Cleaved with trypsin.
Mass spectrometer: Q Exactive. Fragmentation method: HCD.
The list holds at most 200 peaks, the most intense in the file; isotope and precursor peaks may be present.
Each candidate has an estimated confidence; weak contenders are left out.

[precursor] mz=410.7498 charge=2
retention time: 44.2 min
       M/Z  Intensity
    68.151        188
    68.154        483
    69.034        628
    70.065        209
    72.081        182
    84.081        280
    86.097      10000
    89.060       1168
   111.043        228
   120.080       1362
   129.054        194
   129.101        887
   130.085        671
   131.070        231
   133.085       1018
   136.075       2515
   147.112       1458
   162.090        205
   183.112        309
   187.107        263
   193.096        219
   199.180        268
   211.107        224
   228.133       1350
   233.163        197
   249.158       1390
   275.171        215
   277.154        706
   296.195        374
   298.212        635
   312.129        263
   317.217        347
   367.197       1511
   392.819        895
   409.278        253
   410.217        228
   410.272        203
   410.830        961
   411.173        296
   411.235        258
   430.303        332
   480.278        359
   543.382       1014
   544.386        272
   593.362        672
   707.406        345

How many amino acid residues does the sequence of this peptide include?
7 residues.

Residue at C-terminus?
That is lysine (K).

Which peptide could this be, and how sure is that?
LNLLGYK
Confidence: high

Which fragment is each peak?
84.081 [K-NH3 immonium]; 86.097 [L/I immonium]; 129.101 [y1-H2O]; 130.085 [y1-NH3]; 136.075 [Y immonium]; 147.112 [y1]; 211.107 [b2-NH3]; 228.133 [b2]; 367.197 [y3]; 480.278 [y4]; 593.362 [y5]; 707.406 [y6]

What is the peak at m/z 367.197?
The peak at m/z 367.197 is the ion y3, which here means the last 3 residues (GYK), charge 1+.

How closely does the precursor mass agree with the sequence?
The error is -0.5 ppm, given a calculated m/z of 410.7500.

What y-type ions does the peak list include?
y1, y3, y4, y5 and y6.